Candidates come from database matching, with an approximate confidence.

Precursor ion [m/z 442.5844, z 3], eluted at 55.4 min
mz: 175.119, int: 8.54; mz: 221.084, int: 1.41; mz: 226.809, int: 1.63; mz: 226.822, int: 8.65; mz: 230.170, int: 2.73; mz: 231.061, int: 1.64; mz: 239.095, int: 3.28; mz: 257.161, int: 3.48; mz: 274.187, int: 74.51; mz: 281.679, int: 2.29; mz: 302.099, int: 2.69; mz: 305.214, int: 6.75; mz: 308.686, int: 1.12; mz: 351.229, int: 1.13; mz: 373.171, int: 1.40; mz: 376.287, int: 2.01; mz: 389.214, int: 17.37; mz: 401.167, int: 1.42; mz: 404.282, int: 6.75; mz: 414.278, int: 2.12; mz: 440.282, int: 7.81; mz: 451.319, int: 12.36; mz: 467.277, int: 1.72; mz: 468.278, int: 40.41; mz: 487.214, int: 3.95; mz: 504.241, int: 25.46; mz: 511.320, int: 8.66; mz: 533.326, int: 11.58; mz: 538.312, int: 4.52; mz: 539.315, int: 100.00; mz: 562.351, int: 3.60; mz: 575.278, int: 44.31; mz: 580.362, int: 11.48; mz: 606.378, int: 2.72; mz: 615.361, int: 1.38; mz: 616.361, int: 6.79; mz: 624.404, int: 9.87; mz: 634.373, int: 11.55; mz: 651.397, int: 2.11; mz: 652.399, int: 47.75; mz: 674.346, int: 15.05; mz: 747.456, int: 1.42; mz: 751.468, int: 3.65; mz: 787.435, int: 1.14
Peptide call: (tmtpro)-YAIVAN(deam)DVR
Chance of being right: 99%
Alternative assignments: none found
Modified residues: a TMTpro tag on the N-terminus and deamidation on N6
Calculated mass: 1324.7312 Da
Error: +0.2 ppm
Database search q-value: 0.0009
Observed mass: 1324.731 Da
Stretches of unproven order: none
Annotation: 175.119 y1, 231.061 internal N(deam)D, 257.161 y2-17, 274.187 y2, 302.099 internal AN(deam)D, 305.214 whole tag, 389.214 y3, 401.167 internal VAN(deam)D, 440.282 a1, 468.278 b1, 487.214 y4-17, 504.241 y4, 511.320 a2, 539.315 b2, 575.278 y5, 624.404 a3, 652.399 b3, 674.346 y6, 751.468 b4, 787.435 y7

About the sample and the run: Enzymatic digestion was performed using trypsin. The mass spectrometer used for acquisition was Orbitrap Fusion Lumos.